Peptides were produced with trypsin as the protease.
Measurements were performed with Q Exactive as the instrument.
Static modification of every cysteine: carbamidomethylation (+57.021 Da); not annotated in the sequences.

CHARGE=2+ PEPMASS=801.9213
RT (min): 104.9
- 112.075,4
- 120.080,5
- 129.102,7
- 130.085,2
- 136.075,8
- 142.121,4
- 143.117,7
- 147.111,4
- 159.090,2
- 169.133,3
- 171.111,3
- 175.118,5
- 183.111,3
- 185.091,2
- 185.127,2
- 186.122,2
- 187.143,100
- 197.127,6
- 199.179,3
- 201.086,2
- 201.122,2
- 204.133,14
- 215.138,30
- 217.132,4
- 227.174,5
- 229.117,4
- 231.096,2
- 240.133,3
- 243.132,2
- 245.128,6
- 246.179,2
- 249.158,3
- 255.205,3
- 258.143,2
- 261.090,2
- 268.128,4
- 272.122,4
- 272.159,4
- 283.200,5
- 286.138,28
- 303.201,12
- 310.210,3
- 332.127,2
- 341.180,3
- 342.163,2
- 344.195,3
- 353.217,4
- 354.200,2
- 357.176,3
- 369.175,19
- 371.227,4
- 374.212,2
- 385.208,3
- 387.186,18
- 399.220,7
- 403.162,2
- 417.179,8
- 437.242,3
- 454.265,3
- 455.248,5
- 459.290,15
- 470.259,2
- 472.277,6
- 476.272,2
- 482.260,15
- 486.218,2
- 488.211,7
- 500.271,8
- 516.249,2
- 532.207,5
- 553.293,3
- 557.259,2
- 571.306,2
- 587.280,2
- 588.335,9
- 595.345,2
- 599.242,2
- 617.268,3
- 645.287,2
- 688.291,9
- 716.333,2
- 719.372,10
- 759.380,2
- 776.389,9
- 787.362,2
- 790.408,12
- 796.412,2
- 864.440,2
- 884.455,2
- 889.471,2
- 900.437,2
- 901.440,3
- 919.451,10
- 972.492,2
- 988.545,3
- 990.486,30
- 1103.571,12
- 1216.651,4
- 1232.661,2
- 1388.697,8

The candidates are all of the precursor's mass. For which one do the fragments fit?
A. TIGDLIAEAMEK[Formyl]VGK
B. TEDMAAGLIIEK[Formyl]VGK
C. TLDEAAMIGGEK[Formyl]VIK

A, which is TIGDLIAEAMEK[Formyl]VGK. Ion types: b and y; matched: 16 for A, 6 for B and 3 for C.

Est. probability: 90%
Fragment annotation:
187.143  a2+
990.486  y9+
215.138  b2+
286.138  internal EK[Formyl]
369.175  b4-H2O+
387.186  b4+
459.290  y4+
482.260  b5-H2O+
204.133  y2+
790.408  y7+
1103.571  y10+
303.201  y3+
919.451  y8+
719.372  y6+
588.335  y5+
1388.697  y13+
417.179  internal MEK[Formyl]
500.271  b5+
399.220  internal IGDL
129.102  y1-H2O+
143.117  internal IG-CO
197.127  b2-H2O+
472.277  a5+
227.174  internal LI
147.111  y1+
229.117  internal DL
272.159  b3+
272.122  internal AEA
268.128  internal EK[Formyl]-H2O
1216.651  y11+
901.440  y8-H2O+
171.111  internal IG
199.179  internal LI-CO
385.208  internal EK[Formyl]V
201.122  internal DL-CO
516.249  internal MEK[Formyl]V
595.345  b6-H2O+
130.085  y1-NH3+
258.143  internal EK[Formyl]-CO
186.122  y2-H2O+
201.086  internal AE
185.127  internal IA
571.306  y5-NH3+
332.127  internal EAM
403.162  internal AEAM
261.090  internal ME